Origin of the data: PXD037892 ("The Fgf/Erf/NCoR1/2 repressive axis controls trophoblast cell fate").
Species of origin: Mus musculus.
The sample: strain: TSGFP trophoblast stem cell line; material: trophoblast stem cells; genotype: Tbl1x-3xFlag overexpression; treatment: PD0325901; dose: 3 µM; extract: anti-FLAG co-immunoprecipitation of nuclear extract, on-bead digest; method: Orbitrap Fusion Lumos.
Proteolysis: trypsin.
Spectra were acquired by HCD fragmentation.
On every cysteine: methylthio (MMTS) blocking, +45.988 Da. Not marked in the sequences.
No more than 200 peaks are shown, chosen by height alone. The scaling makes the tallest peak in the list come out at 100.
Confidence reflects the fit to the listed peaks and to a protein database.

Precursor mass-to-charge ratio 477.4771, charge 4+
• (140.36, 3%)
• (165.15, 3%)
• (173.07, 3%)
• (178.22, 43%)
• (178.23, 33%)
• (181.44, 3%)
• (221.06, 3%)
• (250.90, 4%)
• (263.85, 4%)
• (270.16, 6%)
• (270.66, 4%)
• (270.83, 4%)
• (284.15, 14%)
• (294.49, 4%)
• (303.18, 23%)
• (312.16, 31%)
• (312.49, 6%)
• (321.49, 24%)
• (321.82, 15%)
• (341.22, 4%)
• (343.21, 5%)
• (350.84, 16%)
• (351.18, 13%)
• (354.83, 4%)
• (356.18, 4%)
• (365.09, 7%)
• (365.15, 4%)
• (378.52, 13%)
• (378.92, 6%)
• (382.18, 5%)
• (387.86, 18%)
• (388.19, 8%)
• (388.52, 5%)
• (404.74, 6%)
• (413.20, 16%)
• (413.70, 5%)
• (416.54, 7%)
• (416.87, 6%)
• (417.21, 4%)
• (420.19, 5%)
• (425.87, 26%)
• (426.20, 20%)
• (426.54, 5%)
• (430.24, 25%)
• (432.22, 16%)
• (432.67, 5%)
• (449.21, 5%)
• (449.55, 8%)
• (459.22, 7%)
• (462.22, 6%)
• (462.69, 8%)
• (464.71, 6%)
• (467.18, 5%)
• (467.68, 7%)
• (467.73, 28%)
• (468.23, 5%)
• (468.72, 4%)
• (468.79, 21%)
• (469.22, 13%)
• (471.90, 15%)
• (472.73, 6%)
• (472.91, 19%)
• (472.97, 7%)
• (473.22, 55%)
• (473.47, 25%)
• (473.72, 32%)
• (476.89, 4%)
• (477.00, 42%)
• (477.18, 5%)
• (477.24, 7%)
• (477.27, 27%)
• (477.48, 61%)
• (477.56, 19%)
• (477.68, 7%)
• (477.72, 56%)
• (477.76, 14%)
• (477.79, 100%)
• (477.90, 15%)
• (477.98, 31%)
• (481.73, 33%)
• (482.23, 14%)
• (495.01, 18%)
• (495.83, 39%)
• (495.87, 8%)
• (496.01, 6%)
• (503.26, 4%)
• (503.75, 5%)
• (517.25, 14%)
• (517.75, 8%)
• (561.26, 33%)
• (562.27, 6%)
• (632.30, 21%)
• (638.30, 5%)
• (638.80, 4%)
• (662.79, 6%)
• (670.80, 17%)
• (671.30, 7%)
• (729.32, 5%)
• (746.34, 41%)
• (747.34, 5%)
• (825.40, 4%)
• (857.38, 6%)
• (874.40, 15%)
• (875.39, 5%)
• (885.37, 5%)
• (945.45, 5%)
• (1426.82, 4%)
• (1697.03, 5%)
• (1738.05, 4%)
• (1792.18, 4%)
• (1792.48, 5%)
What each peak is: {"477.48": "precursor(4+)", "477.72": "precursor(4+) M+1", "473.22": "y(8)(2+)", "746.34": "y(6)", "561.26": "y(4)", "481.73": "b(9)(2+)", "473.72": "y(8)(2+) M+1", "425.87": "b(12)(3+)", "430.24": "b(4)", "321.49": "b(9)(3+)", "303.18": "y(2)", "632.30": "y(5)", "426.20": "b(12)(3+) M+1", "387.86": "b(11)(3+)", "670.80": "y(12)(2+)", "432.22": "y(3)", "413.20": "b(8)(2+)", "874.40": "y(7)", "321.82": "b(9)(3+) M+1", "517.25": "b(10)(2+)", "284.15": "b(5)(2+)", "482.23": "b(9)(2+) M+1", "449.55": "b(13)(3+)", "388.19": "b(11)(3+) M+1", "517.75": "b(10)(2+) M+1", "472.97": "precursor-18(4+)", "671.30": "y(12)(2+) M+1", "472.73": "b(9)-18(2+)", "562.27": "y(4) M+1", "857.38": "y(7)-17", "464.71": "y(8)-17(2+)", "945.45": "y(8)", "426.54": "b(12)(3+) M+2", "638.30": "b(12)(2+)", "388.52": "b(11)(3+) M+2", "747.34": "y(6) M+1", "343.21": "b(3)", "729.32": "y(6)-17", "413.70": "b(8)(2+) M+1", "825.40": "b(8)", "638.80": "b(12)(2+) M+1", "356.18": "b(7)(2+)"}
Candidate: RSVSHGSNHAQNAEEQR, probability 99%
Modified residues: none
Bonds covered: 12 of 16
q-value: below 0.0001
Protein's organism: Mus musculus
Observed mass: 1905.879 Da